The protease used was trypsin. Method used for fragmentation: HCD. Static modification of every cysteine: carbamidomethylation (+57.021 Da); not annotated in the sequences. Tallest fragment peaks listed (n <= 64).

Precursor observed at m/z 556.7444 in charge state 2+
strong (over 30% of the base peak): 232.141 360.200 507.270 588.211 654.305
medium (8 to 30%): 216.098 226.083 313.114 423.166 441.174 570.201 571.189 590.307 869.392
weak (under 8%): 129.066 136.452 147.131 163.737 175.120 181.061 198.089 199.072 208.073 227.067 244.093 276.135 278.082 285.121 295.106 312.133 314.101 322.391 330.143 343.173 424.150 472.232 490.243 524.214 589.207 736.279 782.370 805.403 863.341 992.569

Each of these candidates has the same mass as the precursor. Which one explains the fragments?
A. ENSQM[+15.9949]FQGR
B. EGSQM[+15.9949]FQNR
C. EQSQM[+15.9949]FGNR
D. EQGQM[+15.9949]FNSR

A: ENSQM[+15.9949]FQGR. Counting the matched b and y ions gives 8 for A, 1 for B, 1 for C and 1 for D.

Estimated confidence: very high
Peak identities:
* 175.120 = y1
* 216.098 = a2
* 226.083 = b2-H2O
* 227.067 = b2-NH3
* 232.141 = y2
* 244.093 = b2
* 276.135 = internal-FQ
* 312.133 = internal-NSQ-H2O
* 313.114 = b3-H2O
* 314.101 = b3-NH3
* 330.143 = internal-NSQ
* 343.173 = y3-NH3
* 360.200 = y3
* 441.174 = b4-H2O
* 490.243 = y4-NH3
* 507.270 = y4
* 588.211 = b5-H2O
* 590.307 = y5-CH4SO
* 654.305 = y5
* 782.370 = y6
* 805.403 = y7-CH4SO
* 863.341 = b7-H2O
* 869.392 = y7